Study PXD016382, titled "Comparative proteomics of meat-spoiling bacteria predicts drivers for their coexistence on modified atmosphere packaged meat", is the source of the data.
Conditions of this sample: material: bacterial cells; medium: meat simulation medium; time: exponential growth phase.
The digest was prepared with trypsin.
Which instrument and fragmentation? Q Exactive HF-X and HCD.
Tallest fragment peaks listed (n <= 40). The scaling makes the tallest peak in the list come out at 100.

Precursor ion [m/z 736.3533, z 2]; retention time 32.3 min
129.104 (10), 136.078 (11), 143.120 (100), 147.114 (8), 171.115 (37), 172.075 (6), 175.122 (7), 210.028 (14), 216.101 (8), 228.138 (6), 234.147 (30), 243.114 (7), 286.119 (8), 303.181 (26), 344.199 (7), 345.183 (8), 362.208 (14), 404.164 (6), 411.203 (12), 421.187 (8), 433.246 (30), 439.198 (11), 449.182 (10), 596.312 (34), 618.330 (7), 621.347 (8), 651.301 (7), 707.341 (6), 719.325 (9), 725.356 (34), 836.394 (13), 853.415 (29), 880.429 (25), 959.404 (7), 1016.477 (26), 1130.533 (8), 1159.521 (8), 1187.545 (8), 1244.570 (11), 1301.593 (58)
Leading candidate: AVGGGNYQEYAQSK 99%
Calculated mass: 1470.6739 Da | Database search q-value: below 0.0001 | Observed mass: 1470.692 Da
Marked peaks:
- 129.104: y(1)-H2O
- 136.078: Imm-Y
- 143.120: a(2)
- 147.114: y(1)
- 171.115: b(2)
- 172.075: int. GN
- 216.101: int. QS
- 228.138: b(3)
- 234.147: y(2)
- 286.119: int. GGGN
- 344.199: y(3)-H2O
- 345.183: y(3)-NH3
- 362.208: y(3)
- 433.246: y(4)
- 439.198: b(6)-NH3
- 596.312: y(5)
- 651.301: y(12)++
- 707.341: y(6)-H2O
- 725.356: y(6)
- 836.394: y(7)-NH3
- 853.415: y(7)
- 1016.477: y(8)
- 1130.533: y(9)
- 1187.545: y(10)
- 1244.570: y(11)
- 1301.593: y(12)